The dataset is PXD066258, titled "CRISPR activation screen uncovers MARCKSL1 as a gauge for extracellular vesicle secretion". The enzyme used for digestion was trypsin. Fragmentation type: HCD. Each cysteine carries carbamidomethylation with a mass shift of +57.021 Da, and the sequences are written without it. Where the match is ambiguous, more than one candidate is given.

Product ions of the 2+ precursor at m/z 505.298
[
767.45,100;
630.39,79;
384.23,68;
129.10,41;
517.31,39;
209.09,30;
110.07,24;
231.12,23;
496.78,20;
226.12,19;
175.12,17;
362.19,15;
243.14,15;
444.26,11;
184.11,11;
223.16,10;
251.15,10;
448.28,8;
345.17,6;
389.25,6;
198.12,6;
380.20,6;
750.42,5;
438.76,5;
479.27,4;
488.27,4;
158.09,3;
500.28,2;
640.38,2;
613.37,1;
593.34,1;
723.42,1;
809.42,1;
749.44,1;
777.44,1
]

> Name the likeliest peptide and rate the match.
NKHIQTLR (99%)

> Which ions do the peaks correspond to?
y1 (175.12) | y3 (389.25) | y4 (517.31) | y5 (630.39) | y6 (767.45) | y6(2+) (384.23) | y7(2+) (448.28) | b2 (243.14) | b3 (380.20) | y1-NH3 (158.09) | y4-NH3 (500.28) | y5-NH3 (613.37) | y6-H2O (749.44) | y6-NH3 (750.42) | b2-NH3 (226.12) | b3-H2O (362.19) | prec-NH3(2+) (496.78) | internal HI-CO (223.16) | internal HI (251.15) | Imm-H (110.07)

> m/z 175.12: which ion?
m/z 175.12 is due to y1, that is, the last residue (R), charge 1+.

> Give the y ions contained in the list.
y1, y3, y4, y5, y6 and y7.